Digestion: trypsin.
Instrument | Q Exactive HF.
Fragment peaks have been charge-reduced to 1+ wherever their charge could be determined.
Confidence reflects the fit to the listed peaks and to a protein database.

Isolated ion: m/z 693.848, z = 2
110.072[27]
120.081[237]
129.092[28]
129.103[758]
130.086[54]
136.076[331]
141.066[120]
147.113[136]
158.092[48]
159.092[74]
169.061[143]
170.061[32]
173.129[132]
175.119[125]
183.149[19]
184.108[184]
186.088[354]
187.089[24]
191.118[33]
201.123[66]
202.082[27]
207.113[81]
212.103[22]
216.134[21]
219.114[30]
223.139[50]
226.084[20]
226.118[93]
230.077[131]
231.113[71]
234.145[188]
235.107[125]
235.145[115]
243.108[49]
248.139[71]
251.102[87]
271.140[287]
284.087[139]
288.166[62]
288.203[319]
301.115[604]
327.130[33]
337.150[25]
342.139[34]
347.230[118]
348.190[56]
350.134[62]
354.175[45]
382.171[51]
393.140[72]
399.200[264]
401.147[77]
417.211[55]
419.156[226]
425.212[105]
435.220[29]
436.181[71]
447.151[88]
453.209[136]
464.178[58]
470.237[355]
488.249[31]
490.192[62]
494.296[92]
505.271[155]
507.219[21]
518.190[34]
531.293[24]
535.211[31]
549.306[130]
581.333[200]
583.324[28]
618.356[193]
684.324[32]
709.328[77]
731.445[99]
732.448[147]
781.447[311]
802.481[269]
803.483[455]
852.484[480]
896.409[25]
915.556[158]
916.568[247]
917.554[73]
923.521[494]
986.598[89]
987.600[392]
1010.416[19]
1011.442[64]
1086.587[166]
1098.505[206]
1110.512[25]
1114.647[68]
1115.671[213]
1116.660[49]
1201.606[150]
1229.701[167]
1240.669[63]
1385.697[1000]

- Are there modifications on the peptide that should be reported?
  None to report.

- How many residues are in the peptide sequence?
  Its length is 13 residues.

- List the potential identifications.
  ANDYAASLSFLSK (confidence 99%)

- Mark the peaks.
  129.103 is y1-18, 301.115 is b3, 923.521 is y9, 852.484 is y8, 186.088 is b2, 136.076 is immonium Y, 781.447 is y7, 120.081 is immonium F, 581.333 is y5, 234.145 is y2, 1086.587 is y10, 1201.606 is y11, 169.061 is b2-17, 284.087 is b3-17, 147.113 is y1, 347.230 is y3, 494.296 is y4, 447.151 is b4-17, 393.140 is NDY internal, 436.181 is a4, 350.134 is DYA internal, 464.178 is b4, 348.190 is LSF internal, 130.086 is y1-17, 158.092 is a2, 518.190 is b5-17, 535.211 is b5, 187.089 is b2 13C, 216.134 is y2-18, 507.219 is a5

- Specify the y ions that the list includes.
  y1, y2, y3, y4, y5, y7, y8, y9, y10 and y11.